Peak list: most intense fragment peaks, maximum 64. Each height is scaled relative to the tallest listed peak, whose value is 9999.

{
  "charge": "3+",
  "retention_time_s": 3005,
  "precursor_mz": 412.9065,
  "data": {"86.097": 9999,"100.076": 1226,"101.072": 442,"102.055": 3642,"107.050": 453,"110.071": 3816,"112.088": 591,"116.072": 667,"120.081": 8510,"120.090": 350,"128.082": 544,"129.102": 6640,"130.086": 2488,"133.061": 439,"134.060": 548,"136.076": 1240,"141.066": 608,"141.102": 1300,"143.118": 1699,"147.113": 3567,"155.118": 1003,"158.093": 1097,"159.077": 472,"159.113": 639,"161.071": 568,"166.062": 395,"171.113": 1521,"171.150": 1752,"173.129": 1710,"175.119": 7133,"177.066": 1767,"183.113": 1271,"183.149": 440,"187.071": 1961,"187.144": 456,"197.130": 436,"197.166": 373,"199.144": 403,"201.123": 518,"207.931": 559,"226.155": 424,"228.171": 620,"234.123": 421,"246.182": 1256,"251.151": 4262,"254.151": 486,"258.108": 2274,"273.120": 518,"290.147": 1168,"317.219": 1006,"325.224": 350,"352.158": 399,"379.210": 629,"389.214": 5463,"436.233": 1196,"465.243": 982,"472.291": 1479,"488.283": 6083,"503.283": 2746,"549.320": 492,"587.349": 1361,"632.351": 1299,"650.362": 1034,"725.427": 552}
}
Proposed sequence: LHQGITVVVDR, probability 99%
PTMs: none | Elemental formula: C54H93N17O16 | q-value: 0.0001 | Protein: dTMP kinase (DTYMK, A0A674H3H3) | Protein's organism: Taeniopygia guttata | Neutral mass: 1235.698 Da
Fragment matches: 175.119 y1, 290.147 y2, 389.214 y3, 488.283 y4, 587.349 y5, 251.151 b2, 379.210 b3, 436.233 b4, 549.320 b5, 650.362 b6, 158.093 y1-NH3, 273.120 y2-NH3, 632.351 b6-H2O, 143.118 int. GI-CO, 171.113 int. GI, 171.150 int. VV-CO, 173.129 int. TV-CO, 183.113 int. TV-H2O, 199.144 int. VV, 201.123 int. TV, 86.097 L/I immonium, 101.072 Q immonium, 110.071 H immonium, 112.088 R-NH3 immonium

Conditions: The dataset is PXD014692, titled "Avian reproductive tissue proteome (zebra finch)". This one is from Taeniopygia guttata. Conditions of this sample: run type: fraction series; extract: RIPA buffer protein extract, SDS-PAGE in-gel tryptic digest. The digestion used trypsin. Fragmentation by HCD; spectra measured on Q Exactive.